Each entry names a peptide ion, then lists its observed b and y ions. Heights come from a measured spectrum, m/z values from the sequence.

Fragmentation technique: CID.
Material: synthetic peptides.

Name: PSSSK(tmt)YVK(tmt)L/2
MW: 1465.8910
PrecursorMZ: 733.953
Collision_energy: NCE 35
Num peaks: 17
359.156 1 b4
376.249 4 y4^2
440.242 2 b6^2
489.360 44 y2
554.878 18 y5^2
588.428 20 y3
598.394 20 y6^2
641.910 63 y7^2
668.405 100 b8^2
685.426 60 y8^2
716.414 62 b5
751.492 25 y4
879.477 21 b6
978.546 33 b7
1108.749 3 y5
1195.781 2 y6
1282.813 2 y7

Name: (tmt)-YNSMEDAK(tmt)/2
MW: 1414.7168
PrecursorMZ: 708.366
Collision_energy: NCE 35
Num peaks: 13
376.276 13 y1
447.313 89 y2
507.276 9 b2
562.340 15 y3
594.308 5 b3
691.382 23 y4
725.349 5 b4
822.423 4 y5
854.392 16 b5
909.455 9 y6
969.419 100 b6
1023.498 2 y7
1040.456 11 b7

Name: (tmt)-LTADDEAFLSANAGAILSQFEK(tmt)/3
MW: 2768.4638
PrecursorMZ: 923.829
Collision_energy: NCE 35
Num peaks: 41
343.254 8 b1
376.276 62 y1
390.726 3 y4^2
444.302 9 b2
490.784 6 y6^2
505.318 30 y2
515.339 5 b3
547.326 6 y7^2
582.845 6 y8^2
630.366 9 b4
646.874 9 y10^2
652.387 52 y3
739.414 11 y12^2
745.393 14 b5
780.445 32 y4
782.930 9 y13^2
867.477 100 y5
874.436 14 b6
913.006 15 y15^2
945.473 14 b7
948.525 6 y16^2
980.561 44 y6
1013.046 6 y17^2
1070.560 5 y18^2
1092.541 27 b8
1093.646 33 y7
1128.073 5 y19^2
1163.592 5 y20^2
1164.683 8 y8
1205.625 32 b9
1214.116 3 y21^2
1221.704 20 y9
1292.741 11 y10
1363.694 11 b11
1406.784 6 y11
1477.821 5 y12
1548.774 6 b13
1605.796 5 b14
1676.833 6 b15
1789.917 3 b16
1903.001 3 b17

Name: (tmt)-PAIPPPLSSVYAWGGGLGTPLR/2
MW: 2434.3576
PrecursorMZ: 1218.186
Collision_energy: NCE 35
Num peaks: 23
398.260 20 b2
511.344 51 b3
543.325 1 y5
608.397 2 b4
673.864 1 y13^2
770.452 2 y8
827.473 5 y9
865.965 1 y17^2
914.491 12 y18^2
915.586 1 b7
963.018 18 y19^2
1013.553 4 y10
1084.590 5 y11
1188.719 1 b10
1247.653 5 y12
1346.722 2 y13
1351.782 1 b11
1422.819 2 b12
1433.754 3 y14
1520.786 3 y15
1730.922 5 y17
1827.975 8 y18
1925.028 100 y19

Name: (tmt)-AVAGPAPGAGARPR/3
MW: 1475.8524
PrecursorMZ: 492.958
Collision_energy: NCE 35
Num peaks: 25
175.119 3 y1
272.172 10 y2
278.669 1 y5^2
301.207 6 b1
314.188 3 y6^2
391.225 100 y8^2
400.276 9 b2
426.744 3 y9^2
428.273 1 y3
471.313 15 b3
475.270 9 y10^2
503.781 8 y11^2
528.334 49 b4
539.299 22 y12^2
556.331 11 y5
588.833 9 y13^2
603.351 16 b12^2
625.387 4 b5
627.369 5 y6
651.878 7 b13^2
684.390 8 y7
696.424 55 b6
781.443 17 y8
850.498 2 b8
852.480 2 y9

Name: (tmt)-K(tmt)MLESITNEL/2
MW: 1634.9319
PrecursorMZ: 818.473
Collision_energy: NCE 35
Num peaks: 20
375.187 1 y3
476.235 3 y4
524.317 24 b5^2
580.859 24 b6^2
587.428 8 b1
589.319 2 y5
631.383 27 b7^2
676.351 2 y6
688.405 91 b8^2
718.469 8 b2
752.926 100 b9^2
805.394 1 y7
831.553 7 b3
918.478 1 y8
960.595 19 b4
1047.627 11 b5
1049.518 2 y9
1160.711 19 b6
1261.759 9 b7
1375.802 2 b8

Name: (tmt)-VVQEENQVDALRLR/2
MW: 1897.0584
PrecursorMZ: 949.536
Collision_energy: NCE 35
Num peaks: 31
288.203 2 y2
329.239 8 b1
428.307 10 b2
444.304 1 y3
556.366 10 b3
557.388 3 y4
607.336 1 y10^2
628.425 71 y5
671.857 1 y11^2
685.408 18 b4
735.887 1 y12^2
743.452 5 y6
785.421 6 y13^2
805.939 10 b12^2
814.451 28 b5
842.521 5 y7
862.481 21 b13^2
928.494 24 b6
970.579 3 y8
1056.552 12 b7
1084.622 11 y9
1155.621 11 b8
1213.665 6 y10
1270.648 100 b9
1341.685 4 b10
1342.707 3 y11
1454.769 3 b11
1470.766 2 y12
1569.834 3 y13
1610.870 4 b12
1723.954 7 b13

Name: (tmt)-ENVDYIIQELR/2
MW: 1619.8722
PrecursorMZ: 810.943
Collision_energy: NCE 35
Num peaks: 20
288.203 21 y2
359.213 12 b1
417.246 2 y3
467.771 1 y7^2
473.256 12 b2
545.304 7 y4
572.324 11 b3
658.388 8 y5
687.351 100 b4
771.472 7 y6
850.414 18 b5
934.536 88 y7
963.498 31 b6
1049.563 17 y8
1076.583 21 b7
1148.631 8 y9
1204.641 10 b8
1262.674 17 y10
1333.684 27 b9
1446.768 8 b10